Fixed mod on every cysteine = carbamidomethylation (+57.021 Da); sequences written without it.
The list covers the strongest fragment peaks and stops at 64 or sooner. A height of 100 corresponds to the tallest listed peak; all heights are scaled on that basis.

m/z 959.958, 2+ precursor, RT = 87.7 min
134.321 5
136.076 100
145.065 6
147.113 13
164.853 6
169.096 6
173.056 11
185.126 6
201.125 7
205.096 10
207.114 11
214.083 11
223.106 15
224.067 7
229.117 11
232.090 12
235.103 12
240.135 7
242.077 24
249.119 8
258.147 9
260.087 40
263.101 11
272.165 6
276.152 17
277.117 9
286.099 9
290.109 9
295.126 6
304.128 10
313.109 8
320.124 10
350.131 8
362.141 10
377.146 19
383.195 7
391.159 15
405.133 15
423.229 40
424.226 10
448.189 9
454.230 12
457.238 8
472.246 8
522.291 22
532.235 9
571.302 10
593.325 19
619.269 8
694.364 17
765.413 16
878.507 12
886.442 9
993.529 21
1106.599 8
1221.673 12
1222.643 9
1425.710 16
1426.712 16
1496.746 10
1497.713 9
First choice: DGSYAGFDIDLATAVFEK [99%]
Molecular formula: C87H127N19O30
Bond coverage: 14 of 17
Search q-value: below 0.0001
Ion assignments:
147.113 → y1
276.152 → y2
423.229 → y3
522.291 → y4
593.325 → y5
694.364 → y6
765.413 → y7
878.507 → y8
993.529 → y9
1106.599 → y10
1425.710 → y13
1496.746 → y14
173.056 → b2
260.087 → b3
258.147 → y2-H2O
242.077 → b3-H2O
405.133 → b4-H2O
232.090 → a3
185.126 → int. LA
205.096 → int. GF
229.117 → int. DI
263.101 → int. FD
277.117 → int. FE
320.124 → int. GFD
391.159 → int. AGFD
136.076 → Y immonium
1426.712 → y13+i

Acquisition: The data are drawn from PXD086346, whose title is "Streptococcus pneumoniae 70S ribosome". The sample was sourced from Streptococcus pneumoniae TIGR4. Conditions of this sample: strain: TIGR4; material: purified 70S ribosome; genotype: wild type; extract: in-gel trypsin digest, three gel slices. Protease: trypsin. MS used: Q Exactive HF.